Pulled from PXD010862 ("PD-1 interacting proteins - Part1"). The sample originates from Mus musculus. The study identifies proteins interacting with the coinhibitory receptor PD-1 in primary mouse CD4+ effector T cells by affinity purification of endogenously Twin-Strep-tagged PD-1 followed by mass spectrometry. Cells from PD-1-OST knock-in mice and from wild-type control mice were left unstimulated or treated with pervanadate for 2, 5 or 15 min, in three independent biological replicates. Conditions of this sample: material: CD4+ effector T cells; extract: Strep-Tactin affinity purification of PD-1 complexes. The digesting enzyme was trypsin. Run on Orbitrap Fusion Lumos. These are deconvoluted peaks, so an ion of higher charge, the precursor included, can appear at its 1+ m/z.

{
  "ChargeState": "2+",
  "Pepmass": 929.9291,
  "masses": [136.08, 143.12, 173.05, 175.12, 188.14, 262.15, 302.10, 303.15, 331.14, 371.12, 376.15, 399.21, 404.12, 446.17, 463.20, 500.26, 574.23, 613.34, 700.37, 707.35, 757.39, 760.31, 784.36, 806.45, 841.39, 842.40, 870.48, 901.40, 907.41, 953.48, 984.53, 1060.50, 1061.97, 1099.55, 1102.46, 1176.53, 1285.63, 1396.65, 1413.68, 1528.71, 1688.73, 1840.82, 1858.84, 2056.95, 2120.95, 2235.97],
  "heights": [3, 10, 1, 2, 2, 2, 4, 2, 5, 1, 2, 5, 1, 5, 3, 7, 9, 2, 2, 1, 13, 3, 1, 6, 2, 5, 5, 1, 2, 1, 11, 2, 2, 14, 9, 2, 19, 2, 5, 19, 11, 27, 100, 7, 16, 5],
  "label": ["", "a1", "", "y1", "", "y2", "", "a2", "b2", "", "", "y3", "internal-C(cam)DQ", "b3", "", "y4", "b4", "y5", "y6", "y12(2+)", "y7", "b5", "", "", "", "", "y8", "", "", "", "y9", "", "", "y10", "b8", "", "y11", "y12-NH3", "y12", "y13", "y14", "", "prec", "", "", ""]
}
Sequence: (cam)-IC(cam)DQWDNLGSLTHSR
Assignment confidence: very likely
Modified residues: carbamidomethylation on the N-terminus and carbamidomethylation on C2
Precursor error: +0.5 ppm
Bonds covered: 14 of 14
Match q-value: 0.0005
Protein's organism: Mus musculus
Neutral mass: 1857.844 Da